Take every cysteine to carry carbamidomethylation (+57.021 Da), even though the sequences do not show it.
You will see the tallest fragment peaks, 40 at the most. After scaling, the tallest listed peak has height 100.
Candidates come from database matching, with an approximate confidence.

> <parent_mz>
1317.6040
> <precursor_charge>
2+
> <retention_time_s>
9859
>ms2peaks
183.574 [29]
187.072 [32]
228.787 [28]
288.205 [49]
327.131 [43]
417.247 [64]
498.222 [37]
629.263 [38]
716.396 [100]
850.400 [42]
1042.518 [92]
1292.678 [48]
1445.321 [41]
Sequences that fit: {"TGEGYQEDVTFDHLPNDALDELR": "60%"}
Observed mass: 2633.193 Da
Identified fragments: 288.205 = y2 | 417.247 = y3 | 716.396 = y6 | 1042.518 = y9 | 1292.678 = y11 | 327.131 = b4-H2O | 187.072 = internal GE

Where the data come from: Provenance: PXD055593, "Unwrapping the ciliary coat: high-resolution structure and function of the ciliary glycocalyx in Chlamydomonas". The sample under study is from Chlamydomonas reinhardtii. Conditions of this sample: strain: M32; genotype: wild type; material: isolated cilia. Digestion protease: trypsin. Spectra were acquired by HCD fragmentation; the instrument was Q Exactive HF.